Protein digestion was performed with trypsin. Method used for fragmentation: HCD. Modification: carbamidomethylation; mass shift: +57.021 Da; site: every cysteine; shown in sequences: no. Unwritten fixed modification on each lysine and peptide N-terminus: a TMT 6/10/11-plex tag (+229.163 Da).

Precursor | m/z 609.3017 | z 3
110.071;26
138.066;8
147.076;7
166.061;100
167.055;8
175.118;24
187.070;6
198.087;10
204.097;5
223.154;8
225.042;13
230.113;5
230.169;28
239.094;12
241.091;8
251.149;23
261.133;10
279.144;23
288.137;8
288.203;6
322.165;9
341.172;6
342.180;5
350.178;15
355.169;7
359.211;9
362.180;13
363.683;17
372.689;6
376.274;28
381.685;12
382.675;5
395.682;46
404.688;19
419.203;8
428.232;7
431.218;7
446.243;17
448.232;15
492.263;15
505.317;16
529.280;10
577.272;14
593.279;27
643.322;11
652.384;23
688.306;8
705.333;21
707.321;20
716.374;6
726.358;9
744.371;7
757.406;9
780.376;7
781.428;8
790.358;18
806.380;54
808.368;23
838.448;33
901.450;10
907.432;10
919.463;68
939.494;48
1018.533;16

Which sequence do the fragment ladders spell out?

At charge 3+, a precursor m/z of 609.3017 gives a neutral mass of 1824.883 Da.

We read the y series from the C-terminus, starting from water plus a proton (19.018):
y1 175.118: +156.100 = R
y2 288.203: +113.085 = L/I
y3 448.232: +160.029 = C(+57.02)
y4 577.272: +129.040 = E
y5 705.333: +128.061 = Q
y6 806.380: +101.047 = T
y7 919.463: +113.083 = L/I
y8 1018.533: +99.070 = V
Between the last y ion and the whole peptide (MH+): 807.36 = an unresolved gap

b series from the N-terminal end, starting value H+ (1.007):
b1 359.211: +358.204 = E with the terminal +229.16
b2 446.243: +87.032 = S
b3 593.279: +147.036 = M(+15.99)
b4 707.321: +114.042 = N
b5 808.368: +101.047 = T
b6 907.432: +99.064 = V

The sequence assigned to this spectrum is ESM(ox)NTVLTQECIR, and its computed mass is 1824.891 Da. The ladders do not distinguish L from I.

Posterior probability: 0.99
Assigned peaks:
919.46 y7
806.38 y6
230.17 cleaved tag
593.28 b3
175.12 y1
808.37 b5
705.33 y5
707.32 b4
790.36 b5-H2O
446.24 b2
1018.53 y8
448.23 y3
577.27 y4
643.32 b4-CH4SO
901.45 y7-H2O
907.43 b6
529.28 b3-CH4SO
359.21 b1
688.31 y5-NH3
428.23 b2-H2O
744.37 b5-CH4SO
780.38 a5
288.20 y2